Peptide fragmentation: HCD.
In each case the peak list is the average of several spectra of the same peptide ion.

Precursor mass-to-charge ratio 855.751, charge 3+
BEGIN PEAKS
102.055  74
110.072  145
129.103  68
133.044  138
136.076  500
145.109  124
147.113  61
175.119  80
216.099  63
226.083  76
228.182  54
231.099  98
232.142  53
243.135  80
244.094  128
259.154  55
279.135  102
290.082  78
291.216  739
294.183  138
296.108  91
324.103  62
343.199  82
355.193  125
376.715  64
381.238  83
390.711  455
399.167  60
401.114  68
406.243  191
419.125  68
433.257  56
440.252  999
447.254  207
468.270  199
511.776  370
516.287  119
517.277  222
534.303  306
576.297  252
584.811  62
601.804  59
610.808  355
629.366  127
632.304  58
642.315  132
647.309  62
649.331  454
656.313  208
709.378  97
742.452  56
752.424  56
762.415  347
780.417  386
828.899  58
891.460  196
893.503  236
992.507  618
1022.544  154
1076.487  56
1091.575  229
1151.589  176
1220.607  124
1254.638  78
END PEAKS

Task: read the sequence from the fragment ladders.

The neutral mass of the precursor (m/z 855.751, 3+) is 2564.231 Da.

y series | from C-terminus | start H2O + H+ (19.018):
y1 291.216: +272.198 = K(+144.10)
y2 406.243: +115.027 = D
y3 534.303: +128.060 = Q
y4 649.331: +115.028 = D
y5 762.415: +113.084 = L/I
y6 891.460: +129.045 = E
y7 992.507: +101.047 = T
y8 1091.575: +99.068 = V
y9 1254.638: +163.063 = Y
From the end of the y ladder to the whole peptide (MH+): 1310.60 = a gap that this step does not resolve

With a proton (1.007) as the starting point, the b ladder from the N-terminus reads:
b2 381.238: +380.231 = a gap that fits H + V, after taking off the terminal +144.10 (order open)
b3 468.270: +87.032 = S
b? 709.378: +241.108 = a gap that this step does not resolve
b? 780.417: +71.039 = A
b? 893.503: +113.086 = L/I
b? 1022.544: +129.041 = E
b? 1151.589: +129.045 = E

Between the cleavages of b 1151.589 and y 1254.638, by the precursor mass: 160.02 = a gap that fits C + G (order open)

Partial sequence: [380.231]S[241.108]ALEE[160.02]YVTELDQDK[iTRAQ4plex]. L stands for leucine or isoleucine, which have the same mass.

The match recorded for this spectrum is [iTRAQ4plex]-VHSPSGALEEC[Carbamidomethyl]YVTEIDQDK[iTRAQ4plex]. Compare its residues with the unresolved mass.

[iTRAQ4plex]-VH accounts for the 380.231 gap (calc. 380.229).
PSG accounts for the 241.108 gap (calc. 241.106).
C[Carbamidomethyl] accounts for the 160.02 gap (calc. 160.031).
Its calculated mass is 2564.231 Da, and the precursor gives 2564.231.

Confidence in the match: 0.99
Annotation:
- y1, 291.22
- y2, 406.24
- y3, 534.30
- y4, 649.33
- y5, 762.42
- y6, 891.46
- y7, 992.51
- y8, 1091.58
- y9, 1254.64
- b2, 381.24
- b3, 468.27
- b6, 709.38
- b6++, 355.19
- b7, 780.42
- b7++, 390.71
- b8, 893.50
- b8++, 447.25
- b9, 1022.54
- b9++, 511.78
- b10, 1151.59
- b10++, 576.30
- b11++, 656.31
- y3-H2O, 516.29
- y3-NH3, 517.28
- y4-NH3, 632.30
- b11-H2O++, 647.31
- b14-H2O++, 828.90
- a7, 752.42
- internal-SGA, 216.10
- internal-TE, 231.10
- internal-LE, 243.14
- internal-DQ, 244.09
- internal-EC[Carbamidomethyl], 290.08
- internal-C[Carbamidomethyl]Y-CO, 296.11
- internal-C[Carbamidomethyl]Y, 324.10
- internal-EEC[Carbamidomethyl]-H2O, 401.11
- internal-EEC[Carbamidomethyl], 419.13
- immonium E, 102.06
- immonium H, 110.07
- immonium C(cam), 133.04
- immonium Y, 136.08
- cleaved tag, 145.11